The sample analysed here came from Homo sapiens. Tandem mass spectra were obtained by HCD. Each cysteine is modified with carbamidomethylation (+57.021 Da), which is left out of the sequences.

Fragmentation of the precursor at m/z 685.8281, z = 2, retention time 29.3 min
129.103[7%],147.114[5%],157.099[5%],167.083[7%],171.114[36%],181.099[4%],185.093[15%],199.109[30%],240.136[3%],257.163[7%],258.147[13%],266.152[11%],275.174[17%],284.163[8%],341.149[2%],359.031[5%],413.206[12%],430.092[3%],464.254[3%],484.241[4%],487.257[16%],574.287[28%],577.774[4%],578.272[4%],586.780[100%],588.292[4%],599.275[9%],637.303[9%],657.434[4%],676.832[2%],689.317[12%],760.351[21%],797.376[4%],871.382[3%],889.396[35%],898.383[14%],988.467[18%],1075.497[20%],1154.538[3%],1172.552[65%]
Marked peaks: 147.114 = y1, 275.174 = y2, 487.257 = y4, 574.287 = y5, 689.317 = y6, 760.351 = y7, 889.396 = y8, 988.467 = y9, 1075.497 = y10, 1172.552 = y11, 586.780 = y11++, 637.303 = y12++, 199.109 = b2, 797.376 = b8, 129.103 = y1-H2O, 257.163 = y2-H2O, 258.147 = y2-NH3, 871.382 = y8-H2O, 1154.538 = y11-H2O, 577.774 = y11-H2O++, 578.272 = y11-NH3++, 181.099 = b2-H2O, 464.254 = b5-H2O, 171.114 = a2, 676.832 = precursor-H2O++, 157.099 = internal PS-CO, 167.083 = internal PS-H2O, 185.093 = internal PS, 266.152 = internal PSV-H2O, 284.163 = internal PSV, 341.149 = internal PDQ, 413.206 = internal PSVE, 484.241 = internal PSVEA, 599.275 = internal PSVEAD
Likeliest peptide: PTPSVEADSPDQK
Probability correct: 0.99
Modified residues: none | Theoretical neutral mass: 1369.6361 Da | Matched intensity: 94% | Source protein: GRAM domain-containing protein 2B (GRAMD2B, Q96HH9) | Protein's organism: Homo sapiens | Residues the ladder does not order: P10-D11